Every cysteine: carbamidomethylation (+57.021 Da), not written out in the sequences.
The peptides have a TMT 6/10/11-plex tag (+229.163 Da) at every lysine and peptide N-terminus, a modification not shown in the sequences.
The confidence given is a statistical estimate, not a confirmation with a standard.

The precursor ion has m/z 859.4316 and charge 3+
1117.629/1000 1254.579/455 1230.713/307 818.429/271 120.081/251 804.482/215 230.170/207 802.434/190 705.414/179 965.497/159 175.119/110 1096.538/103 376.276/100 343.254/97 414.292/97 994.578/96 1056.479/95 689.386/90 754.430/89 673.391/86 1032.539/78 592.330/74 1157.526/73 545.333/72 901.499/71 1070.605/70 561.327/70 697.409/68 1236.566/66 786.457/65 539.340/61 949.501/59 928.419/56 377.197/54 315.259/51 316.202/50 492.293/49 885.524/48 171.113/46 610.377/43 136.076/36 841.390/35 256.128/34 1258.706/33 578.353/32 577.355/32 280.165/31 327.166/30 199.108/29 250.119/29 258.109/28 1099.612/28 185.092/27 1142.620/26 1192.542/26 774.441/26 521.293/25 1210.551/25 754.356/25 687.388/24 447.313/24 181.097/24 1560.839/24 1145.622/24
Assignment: LAM[+15.9949]QEFMILPTGASSFTEAMR
Certainty: 0.65
Also possible: LAMQEFM[+15.9949]ILPTGASSFTEAMR, 0.35
These differ only in where the modification sits.
Precursor neutral mass: 2575.273 Da
Fragment assignments (best match): 120.081 = F immonium, 175.119 = y1, 230.170 = tag ion, 256.128 = internal-PTG, 315.259 = a1, 327.166 = internal-PTGA, 343.254 = b1, 377.197 = y3, 414.292 = b2, 561.327 = b3, 689.386 = b4, 754.356 = y6, 754.430 = b5-CH4SO, 818.429 = b5, 841.390 = y7, 901.499 = b6-CH4SO, 928.419 = y8, 965.497 = b6, 1032.539 = b7-CH4SO, 1056.479 = y10, 1096.538 = b7, 1145.622 = b8-CH4SO, 1157.526 = y11, 1236.566 = y12-H2O, 1254.579 = y12, 1258.706 = b9-CH4SO

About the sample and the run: Experimental condition: organism: Eulimnogammarus verrucosus; material: whole body; mixed conditions: heat shock (24.6 °C, 24 h), control 6 °C before and after exposition, pooled reference. Digestion of the proteins employed trypsin. Acquired on Q Exactive. Charge deconvolution was applied to those fragments whose charge was readable.